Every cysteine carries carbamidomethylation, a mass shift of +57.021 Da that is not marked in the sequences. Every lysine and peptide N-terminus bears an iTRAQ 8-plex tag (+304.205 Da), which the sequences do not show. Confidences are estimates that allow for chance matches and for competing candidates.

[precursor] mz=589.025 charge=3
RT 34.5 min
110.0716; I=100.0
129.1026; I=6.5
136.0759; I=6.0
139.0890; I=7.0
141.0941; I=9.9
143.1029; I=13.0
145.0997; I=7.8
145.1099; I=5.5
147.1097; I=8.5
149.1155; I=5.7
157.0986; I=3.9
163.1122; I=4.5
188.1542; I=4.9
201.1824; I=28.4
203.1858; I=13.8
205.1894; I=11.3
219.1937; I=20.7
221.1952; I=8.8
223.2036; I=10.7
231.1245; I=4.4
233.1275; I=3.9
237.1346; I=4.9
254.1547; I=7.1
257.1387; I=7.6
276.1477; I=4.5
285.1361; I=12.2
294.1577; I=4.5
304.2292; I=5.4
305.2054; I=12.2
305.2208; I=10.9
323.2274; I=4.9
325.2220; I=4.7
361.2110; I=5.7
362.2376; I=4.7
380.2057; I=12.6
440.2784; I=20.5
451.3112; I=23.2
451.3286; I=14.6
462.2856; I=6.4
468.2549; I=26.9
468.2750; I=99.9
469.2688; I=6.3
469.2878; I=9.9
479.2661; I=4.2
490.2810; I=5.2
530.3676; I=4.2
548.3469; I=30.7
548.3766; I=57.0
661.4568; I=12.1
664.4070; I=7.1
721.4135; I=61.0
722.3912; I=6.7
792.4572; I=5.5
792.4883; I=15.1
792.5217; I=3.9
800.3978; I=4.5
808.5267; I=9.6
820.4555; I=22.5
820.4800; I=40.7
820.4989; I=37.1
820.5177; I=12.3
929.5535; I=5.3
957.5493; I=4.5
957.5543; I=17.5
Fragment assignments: 451.3112: y(1)+ | 548.3766: y(2)+ | 661.4568: y(3)+ | 808.5267: y(4)+ | 468.2750: b(1)+ | 664.4070: b(3)+ | 721.4135: b(4)+ | 820.4800: b(5)+ | 957.5493: b(6)+ | 440.2784: a(1)+ | 929.5535: a(6)+ | 129.1026: int VG-CO | 157.0986: int VG | 237.1346: int VH | 257.1387: int HF-CO | 285.1361: int HF | 294.1577: int GVH | 490.2810: int PVGVH | 110.0716: imm H | 136.0759: imm Y
Sequence: YPVGVHFLPK - confident, 99%
Formula: C72[13C]14H133N19[15N]2O18 | Calculated monoisotopic mass: 1764.0548 Da | Cleavages seen: 8 of 9 | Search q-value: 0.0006 | Source protein: S-adenosyl-L-homocysteine hydrolase NAD binding domain-containing protein (AHCY, A0ABI7Z0G6) | Protein's organism: Felis catus | Stretches of unproven order: P2-V3

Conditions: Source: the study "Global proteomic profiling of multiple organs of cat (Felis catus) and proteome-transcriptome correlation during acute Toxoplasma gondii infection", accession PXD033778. organism=Felis catus. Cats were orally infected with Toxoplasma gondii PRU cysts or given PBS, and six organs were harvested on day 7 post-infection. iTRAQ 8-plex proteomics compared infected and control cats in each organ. Recorded for this sample: time: 7 days post-infection. Protease for the digest: trypsin. Acquisition was done on TripleTOF 5600.